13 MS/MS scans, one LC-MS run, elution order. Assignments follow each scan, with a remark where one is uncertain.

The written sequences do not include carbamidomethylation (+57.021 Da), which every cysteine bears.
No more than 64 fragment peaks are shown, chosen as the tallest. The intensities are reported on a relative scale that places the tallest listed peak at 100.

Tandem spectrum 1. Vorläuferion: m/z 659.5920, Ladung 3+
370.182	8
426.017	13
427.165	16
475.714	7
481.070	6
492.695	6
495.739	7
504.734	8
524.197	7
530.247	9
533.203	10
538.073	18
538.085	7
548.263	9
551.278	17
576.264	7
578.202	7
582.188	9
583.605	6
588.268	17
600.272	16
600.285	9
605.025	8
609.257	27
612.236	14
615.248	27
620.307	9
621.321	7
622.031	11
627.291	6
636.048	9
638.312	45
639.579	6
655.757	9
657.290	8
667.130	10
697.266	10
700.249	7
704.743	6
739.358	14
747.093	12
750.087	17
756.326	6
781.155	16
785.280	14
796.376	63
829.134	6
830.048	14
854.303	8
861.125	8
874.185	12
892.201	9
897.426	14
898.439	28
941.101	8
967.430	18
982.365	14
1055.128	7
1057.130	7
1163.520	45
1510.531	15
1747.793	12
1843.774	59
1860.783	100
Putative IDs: {"SRTGS(ph)ESS(ph)QTGTSTTSSR": "35%", "S(ph)RTGSESS(ph)QTGTSTTSSR": "20%", "SRT(ph)GSESS(ph)QTGTSTTSSR": "15%", "SRTGSES(ph)S(ph)QTGTSTTSSR": "10%"}
Observed mass: 1975.754 Da
Labelled peaks (top candidate): y7++ at 370.182, y10-NH3++ at 504.734, y5 at 551.278, b10-H2O++ at 582.188, b6-H3PO4 at 600.272, y6 at 638.312, b13-H2O++ at 704.743, y7 at 739.358, b7 at 785.280, y8 at 796.376, b8-H3PO4 at 854.303, y9 at 897.426, b9-H3PO4 at 982.365

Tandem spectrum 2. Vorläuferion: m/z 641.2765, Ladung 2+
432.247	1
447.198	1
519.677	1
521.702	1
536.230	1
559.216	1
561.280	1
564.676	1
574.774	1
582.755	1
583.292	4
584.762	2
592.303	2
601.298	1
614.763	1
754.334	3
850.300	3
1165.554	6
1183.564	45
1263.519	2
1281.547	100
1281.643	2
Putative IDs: {"RPS(ph)EGNEPSTK": "60%"}
Observed mass: 1280.538 Da
Labelled peaks: y4 at 432.247, b10-H2O++ at 559.216, y5 at 561.280, b7 at 850.300, precursor at 1281.547

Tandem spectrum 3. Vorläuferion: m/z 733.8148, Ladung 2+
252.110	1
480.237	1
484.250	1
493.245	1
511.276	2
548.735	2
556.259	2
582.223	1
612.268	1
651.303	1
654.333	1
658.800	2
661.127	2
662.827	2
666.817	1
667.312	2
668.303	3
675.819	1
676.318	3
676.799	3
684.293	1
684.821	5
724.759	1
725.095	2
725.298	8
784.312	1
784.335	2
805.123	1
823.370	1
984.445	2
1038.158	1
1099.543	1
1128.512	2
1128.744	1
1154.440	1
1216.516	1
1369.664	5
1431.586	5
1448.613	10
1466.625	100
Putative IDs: {"NHSSGTVSATS(ph)PNK": "50%", "NHSSGTVS(ph)ATSPNK": "20%", "NHSSGTVSAT(ph)SPNK": "10%"}
Observed mass: 1465.615 Da
Labelled peaks (top candidate): b2 at 252.110, y13++ at 676.799, precursor-H3PO4++ at 684.821, precursor-NH3++ at 725.298, y7 at 784.335, b9-H2O at 823.370, y9 at 984.445, y11 at 1128.512

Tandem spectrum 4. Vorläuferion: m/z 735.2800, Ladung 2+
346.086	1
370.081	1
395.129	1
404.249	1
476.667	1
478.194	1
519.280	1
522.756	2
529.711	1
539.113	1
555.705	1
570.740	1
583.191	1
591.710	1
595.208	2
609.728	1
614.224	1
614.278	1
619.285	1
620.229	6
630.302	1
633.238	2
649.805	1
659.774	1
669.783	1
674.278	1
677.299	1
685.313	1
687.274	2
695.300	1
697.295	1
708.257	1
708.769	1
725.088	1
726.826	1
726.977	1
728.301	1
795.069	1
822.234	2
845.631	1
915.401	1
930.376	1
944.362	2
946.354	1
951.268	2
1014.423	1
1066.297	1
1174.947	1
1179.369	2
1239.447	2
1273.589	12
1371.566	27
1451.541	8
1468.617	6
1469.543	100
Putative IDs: {"TEKS(ph)S(ph)EEDLSGK": "90%"}
Mods: phosphorylation on S4 and phosphorylation on S5 | Molecular formula: C52H90N14O31P2 | Intensity explained: 55% | Bond coverage: 6 of 11 | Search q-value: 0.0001 | Observed mass: 1468.545 Da
Labelled peaks: y4 at 404.249, y5 at 519.280, b5-H3PO4 at 595.208, y10++ at 620.229, y6-H2O at 630.302, b6 at 822.234, y8 at 944.362, b7 at 951.268, b8 at 1066.297, b9 at 1179.369, y10 at 1239.447, precursor at 1469.543

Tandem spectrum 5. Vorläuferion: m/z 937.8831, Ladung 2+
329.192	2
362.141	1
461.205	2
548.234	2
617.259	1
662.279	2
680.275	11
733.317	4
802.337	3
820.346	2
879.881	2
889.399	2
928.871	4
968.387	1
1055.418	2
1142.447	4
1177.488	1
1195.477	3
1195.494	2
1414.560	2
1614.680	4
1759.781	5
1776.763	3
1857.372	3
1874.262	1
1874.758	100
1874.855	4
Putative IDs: {"METVSNASSSSNPSS(ph)PGR": "75%", "METVSNASSSSNPS(ph)SPGR": "20%"}
Observed mass: 1873.752 Da
Labelled peaks (top candidate): y3 at 329.192, b3 at 362.141, b4 at 461.205, b5 at 548.234, b6 at 662.279, y6 at 680.275, b7 at 733.317, b8-H2O at 802.337, b8 at 820.346, precursor-H2O++ at 928.871, y9 at 968.387, y10 at 1055.418, y11 at 1142.447, b12-H2O at 1177.488, y12-H2O at 1195.477, b12 at 1195.494, y14 at 1414.560, y16 at 1614.680, precursor at 1874.758

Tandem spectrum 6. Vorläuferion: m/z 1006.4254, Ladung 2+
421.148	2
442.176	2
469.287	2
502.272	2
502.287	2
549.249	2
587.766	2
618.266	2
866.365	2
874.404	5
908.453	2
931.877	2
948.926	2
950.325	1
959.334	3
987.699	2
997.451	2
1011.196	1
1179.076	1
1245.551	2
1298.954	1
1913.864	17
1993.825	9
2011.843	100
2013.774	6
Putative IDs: {"S(ph)PVGKS(ph)PPSTGSTYGSSQK": "25%", "S(ph)PVGKSPPSTGS(ph)TYGSSQK": "15%", "S(ph)PVGKSPPSTGST(ph)YGSSQK": "10%", "S(ph)PVGKSPPSTGSTYGSS(ph)QK": "10%"}
Observed mass: 2010.836 Da
Labelled peaks (top candidate): b4 at 421.148, b5 at 549.249, b6-H3PO4 at 618.266, y17++ at 874.404, y10-H2O at 997.451, b13-H3PO4 at 1245.551, precursor at 2011.843

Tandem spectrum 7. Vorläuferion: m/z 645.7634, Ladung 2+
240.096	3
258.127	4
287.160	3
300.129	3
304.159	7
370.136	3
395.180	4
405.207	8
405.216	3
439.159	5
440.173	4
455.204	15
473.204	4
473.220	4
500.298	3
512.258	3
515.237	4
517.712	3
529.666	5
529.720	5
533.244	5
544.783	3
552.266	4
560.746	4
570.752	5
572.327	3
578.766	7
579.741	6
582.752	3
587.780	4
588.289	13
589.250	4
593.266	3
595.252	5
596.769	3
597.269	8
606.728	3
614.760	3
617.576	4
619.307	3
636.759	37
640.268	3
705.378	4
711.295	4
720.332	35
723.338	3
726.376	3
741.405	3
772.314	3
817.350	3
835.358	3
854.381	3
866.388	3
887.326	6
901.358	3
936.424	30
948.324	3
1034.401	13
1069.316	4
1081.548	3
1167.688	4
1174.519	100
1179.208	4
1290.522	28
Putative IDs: {"QQFS(ph)PSMTER": "99%"}
Mods: phosphorylation on S4 | Molecular formula: C50H80N15O21PS | Intensity explained: 31% | Bond coverage: 5 of 9 | Observed mass: 1289.512 Da
Labelled peaks: b2-NH3 at 240.096, y2 at 304.159, y7-H3PO4++ at 395.180, y3 at 405.207, b4-H3PO4 at 473.220, y8++ at 517.712, precursor-H3PO4++ at 596.769, precursor-H2O++ at 636.759, y6 at 720.332, y7 at 887.326, y8-H3PO4 at 936.424, y8 at 1034.401

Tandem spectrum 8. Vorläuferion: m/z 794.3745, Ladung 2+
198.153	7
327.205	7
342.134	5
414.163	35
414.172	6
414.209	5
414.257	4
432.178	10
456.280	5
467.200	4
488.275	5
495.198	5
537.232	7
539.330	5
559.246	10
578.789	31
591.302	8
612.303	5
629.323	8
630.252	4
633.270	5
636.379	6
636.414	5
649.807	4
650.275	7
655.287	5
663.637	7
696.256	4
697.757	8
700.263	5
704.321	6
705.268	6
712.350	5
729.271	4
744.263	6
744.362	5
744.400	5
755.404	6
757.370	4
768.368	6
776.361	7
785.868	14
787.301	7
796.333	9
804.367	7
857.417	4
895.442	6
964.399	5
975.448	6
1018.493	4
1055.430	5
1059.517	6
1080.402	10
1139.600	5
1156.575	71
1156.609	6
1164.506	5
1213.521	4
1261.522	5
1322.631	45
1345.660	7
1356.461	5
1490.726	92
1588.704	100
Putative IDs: {"NESTPPSEELELDK": "90%"}
Mods: none | Molecular formula: C66H106N16O29 | Intensity explained: 26% | Bond coverage: 4 of 13 | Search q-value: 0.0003 | Observed mass: 1586.734 Da
Labelled peaks: b4-H2O at 414.163, b4 at 432.178, y10++ at 578.789, y11++ at 629.323, precursor-NH3++ at 785.868, y7-H2O at 857.417, y9 at 1059.517, y10 at 1156.575, b11 at 1213.521

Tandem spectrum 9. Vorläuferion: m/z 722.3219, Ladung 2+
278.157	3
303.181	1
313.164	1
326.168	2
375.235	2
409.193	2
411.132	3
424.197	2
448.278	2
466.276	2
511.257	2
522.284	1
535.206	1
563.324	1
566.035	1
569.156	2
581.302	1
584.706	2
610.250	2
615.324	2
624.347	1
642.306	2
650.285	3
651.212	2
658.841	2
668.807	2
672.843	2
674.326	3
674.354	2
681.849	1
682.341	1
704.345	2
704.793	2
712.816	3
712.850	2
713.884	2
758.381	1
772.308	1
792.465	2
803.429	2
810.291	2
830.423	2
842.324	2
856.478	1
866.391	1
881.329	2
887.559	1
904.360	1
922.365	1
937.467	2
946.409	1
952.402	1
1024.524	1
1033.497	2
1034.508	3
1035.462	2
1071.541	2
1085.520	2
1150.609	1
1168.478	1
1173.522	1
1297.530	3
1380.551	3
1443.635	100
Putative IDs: {"SRS(ph)PPTSELMMK": "70%", "S(ph)RSPPTSELMMK": "15%"}
Observed mass: 1442.629 Da
Labelled peaks (top candidate): y2 at 278.157, b3-H3PO4 at 313.164, y3 at 409.193, b3 at 411.132, y4 at 522.284, b8-H2O at 904.360, b8 at 922.365, b9-H3PO4 at 937.467, y9 at 1033.497, y9 13C at 1034.508, b9 at 1035.462, b11 at 1297.530, precursor at 1443.635

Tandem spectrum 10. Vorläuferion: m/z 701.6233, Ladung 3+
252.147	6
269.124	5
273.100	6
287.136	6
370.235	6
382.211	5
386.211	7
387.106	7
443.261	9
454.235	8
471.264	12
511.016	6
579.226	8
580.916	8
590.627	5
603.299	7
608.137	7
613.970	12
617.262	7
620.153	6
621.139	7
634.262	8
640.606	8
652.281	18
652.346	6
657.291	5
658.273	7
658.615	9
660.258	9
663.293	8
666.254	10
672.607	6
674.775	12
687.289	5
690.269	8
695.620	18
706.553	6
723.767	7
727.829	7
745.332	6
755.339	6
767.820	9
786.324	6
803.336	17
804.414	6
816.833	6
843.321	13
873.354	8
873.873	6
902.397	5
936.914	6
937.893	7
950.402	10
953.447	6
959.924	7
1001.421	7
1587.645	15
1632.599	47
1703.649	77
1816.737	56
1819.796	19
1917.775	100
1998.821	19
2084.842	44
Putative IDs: {"NATLAWDSSHSS(ph)IQNS(ph)PK": "40%", "NATLAWDSSHS(ph)S(ph)IQNSPK": "25%", "NATLAWDSSHS(ph)SIQNS(ph)PK": "15%"}
Observed mass: 2101.848 Da
Labelled peaks (top candidate): b3-H2O at 269.124, b3 at 287.136, b4-H2O at 382.211, a5 at 443.261, b5-NH3 at 454.235, b5 at 471.264, y9++ at 579.226, y11-H3PO4++ at 617.262, b12-H2O++ at 660.258, y11++ at 666.254, y12-H3PO4++ at 674.775, precursor-H2O+++ at 695.620, y12++ at 723.767, b7-NH3 at 755.339, y13-H3PO4++ at 767.820, y14-H3PO4++ at 803.336, y14-H2O++ at 843.321, y16-H2O++ at 950.402, y13 at 1632.599, y14 at 1703.649, y15 at 1816.737, y16-H3PO4 at 1819.796, y16 at 1917.775

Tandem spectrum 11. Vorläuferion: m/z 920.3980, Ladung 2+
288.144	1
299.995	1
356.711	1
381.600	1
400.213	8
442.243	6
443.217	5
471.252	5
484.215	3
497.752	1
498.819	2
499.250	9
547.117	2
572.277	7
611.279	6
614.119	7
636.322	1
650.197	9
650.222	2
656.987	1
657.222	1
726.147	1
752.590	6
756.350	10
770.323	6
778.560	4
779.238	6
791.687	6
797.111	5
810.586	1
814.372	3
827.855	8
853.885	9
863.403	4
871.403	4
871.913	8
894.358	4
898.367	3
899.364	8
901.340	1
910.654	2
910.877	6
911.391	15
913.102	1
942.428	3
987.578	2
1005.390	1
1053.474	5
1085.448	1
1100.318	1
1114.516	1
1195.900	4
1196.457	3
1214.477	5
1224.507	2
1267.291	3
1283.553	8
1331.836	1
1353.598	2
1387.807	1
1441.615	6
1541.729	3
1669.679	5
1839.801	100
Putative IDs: {"GQDVVQEWQETS(ph)PTR": "75%", "GQDVVQEWQETSPT(ph)R": "10%"}
Observed mass: 1838.781 Da
Labelled peaks (top candidate): y4-H3PO4 at 442.243, a5 at 471.252, b5 at 499.250, b7 at 756.350, y13++ at 827.855, precursor-H3PO4++ at 871.403, y7 at 898.367, precursor-H2O++ at 911.391, b8 at 942.428, y9-NH3 at 1196.457, b11-NH3 at 1283.553

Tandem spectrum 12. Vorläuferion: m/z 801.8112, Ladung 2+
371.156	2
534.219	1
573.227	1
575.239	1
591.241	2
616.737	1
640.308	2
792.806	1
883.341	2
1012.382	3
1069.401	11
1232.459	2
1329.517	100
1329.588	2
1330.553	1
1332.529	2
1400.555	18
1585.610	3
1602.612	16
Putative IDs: {"DSAPYGEY(ph)GSWYK": "98%"}
Mods: phosphorylation on Y8 | Molecular formula: C71H92N15O26P | Intensity explained: 95% | Bond coverage: 7 of 12 | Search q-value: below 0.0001 | Observed mass: 1601.608 Da
Labelled peaks: b4 at 371.156, b5 at 534.219, b6-H2O at 573.227, b6 at 591.241, y9++ at 616.737, y5 at 640.308, precursor-H2O++ at 792.806, y6 at 883.341, y7 at 1012.382, y8 at 1069.401, y9 at 1232.459, y10 at 1329.517, y11 at 1400.555, precursor at 1602.612

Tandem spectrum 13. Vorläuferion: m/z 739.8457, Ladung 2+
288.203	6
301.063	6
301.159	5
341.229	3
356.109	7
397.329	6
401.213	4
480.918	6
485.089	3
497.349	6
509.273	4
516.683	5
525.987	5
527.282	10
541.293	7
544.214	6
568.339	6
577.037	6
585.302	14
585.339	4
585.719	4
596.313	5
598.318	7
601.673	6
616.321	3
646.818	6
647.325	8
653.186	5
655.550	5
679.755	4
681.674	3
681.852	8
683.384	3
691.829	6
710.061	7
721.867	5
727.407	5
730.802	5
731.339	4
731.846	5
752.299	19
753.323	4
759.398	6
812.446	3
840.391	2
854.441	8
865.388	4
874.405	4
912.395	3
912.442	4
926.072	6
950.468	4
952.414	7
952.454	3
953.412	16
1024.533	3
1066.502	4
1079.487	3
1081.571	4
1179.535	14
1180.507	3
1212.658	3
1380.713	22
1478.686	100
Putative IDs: {"GEIGGLSLS(ph)PSPER": "98%"}
Mods: phosphorylation on S9 | Molecular formula: C59H100N17O25P | Intensity explained: 49% | Bond coverage: 7 of 13 | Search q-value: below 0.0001 | Observed mass: 1477.677 Da
Labelled peaks: y3 at 401.213, b6-H2O at 509.273, b6 at 527.282, y11-H3PO4++ at 541.293, y5 at 585.302, b7-H2O at 596.313, y12++ at 646.818, y12++ 13C at 647.325, b8 at 727.407, precursor-NH3++ at 731.339, precursor-NH3++ 13C at 731.846, y6 at 752.299, y8-H3PO4 at 854.441, y7 at 865.388, y8 at 952.414, y10-H3PO4 at 1024.533, y11-H3PO4 at 1081.571, y11 at 1179.535, precursor at 1478.686

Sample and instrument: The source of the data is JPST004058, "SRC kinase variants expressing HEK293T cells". Species: Homo sapiens. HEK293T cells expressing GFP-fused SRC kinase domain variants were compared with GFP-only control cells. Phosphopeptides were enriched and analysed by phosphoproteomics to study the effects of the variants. enzyme=trypsin.